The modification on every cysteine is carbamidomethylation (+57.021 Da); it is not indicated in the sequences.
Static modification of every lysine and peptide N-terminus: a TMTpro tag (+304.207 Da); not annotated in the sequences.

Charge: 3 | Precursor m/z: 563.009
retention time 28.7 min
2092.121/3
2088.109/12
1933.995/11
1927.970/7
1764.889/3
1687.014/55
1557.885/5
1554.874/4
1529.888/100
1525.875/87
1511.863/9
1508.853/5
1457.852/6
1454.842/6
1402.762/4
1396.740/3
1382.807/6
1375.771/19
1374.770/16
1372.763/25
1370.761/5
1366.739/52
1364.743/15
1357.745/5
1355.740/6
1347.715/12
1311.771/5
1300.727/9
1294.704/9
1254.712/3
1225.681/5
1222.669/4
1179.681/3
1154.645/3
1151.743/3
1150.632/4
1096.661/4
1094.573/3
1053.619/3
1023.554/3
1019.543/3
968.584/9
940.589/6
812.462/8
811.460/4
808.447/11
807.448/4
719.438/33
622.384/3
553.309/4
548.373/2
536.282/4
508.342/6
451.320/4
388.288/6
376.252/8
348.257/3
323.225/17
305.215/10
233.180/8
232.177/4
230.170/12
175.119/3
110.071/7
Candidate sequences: {"ACKPNGK": 0.90}
Modifications: only the fixed ones
Cleavages seen: 6 of 6
Protein: Intersectin 2 (Itsn2, A0A8I6A8K6)
Location: 1602-1608
Protein's organism: Rattus norvegicus
Precursor neutral mass: 1686.005 Da
Peak identities: 451.32: y1, 508.34: y2, 622.38: y3, 719.44: y4, 1151.74: y5, 1311.77: y6, 376.25: b1, 536.28: b2, 968.58: b3, 1179.68: b5, 348.26: a1, 940.59: a3, 1687.01: parent, 305.22: intact tag

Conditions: Origin (species): Rattus norvegicus. Sample details: material: hippocampus; time: aged (70 weeks old at start); tmt mix: ethanol gavage and water gavage rats; fraction: 5. The digest was prepared with trypsin. Instrument | Q Exactive HF.